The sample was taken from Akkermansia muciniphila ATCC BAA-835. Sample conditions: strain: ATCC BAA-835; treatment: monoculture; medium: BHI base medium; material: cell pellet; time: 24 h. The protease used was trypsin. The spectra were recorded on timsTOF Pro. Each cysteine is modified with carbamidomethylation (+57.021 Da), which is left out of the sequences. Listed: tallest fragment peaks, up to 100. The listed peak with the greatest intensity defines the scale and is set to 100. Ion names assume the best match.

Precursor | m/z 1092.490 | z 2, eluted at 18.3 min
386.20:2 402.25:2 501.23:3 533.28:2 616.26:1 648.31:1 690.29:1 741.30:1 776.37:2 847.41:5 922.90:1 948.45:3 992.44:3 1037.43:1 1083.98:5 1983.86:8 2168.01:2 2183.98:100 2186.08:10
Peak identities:
b4 386.20
y4 402.25
b5 501.23
y5 533.28
b6 616.26
y6 648.31
y7 776.37
y8 847.41
y9 948.45
y19^2 992.44
parent-NH3^2 1083.98
y19 1983.86
parent 2183.98
Top candidate: SIGQDDSGDFTLTAQDMGAVR
Assignment confidence: 0.99
Modifications: none
Theoretical neutral mass: 2182.9801 Da
Share of listed intensity explained: 89%
Bond coverage: 10 of 20
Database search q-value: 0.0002
Protein match: Uncharacterized protein (Amuc_1828, B2UN35)
Residues: 168-188
Protein's organism: Akkermansia muciniphila
Neutral mass: 2182.965 Da
Specificity: one end was not made by the enzyme
Order not fixed by the main ion series: S1-I2, G3-Q4, S7-L12, G18-R21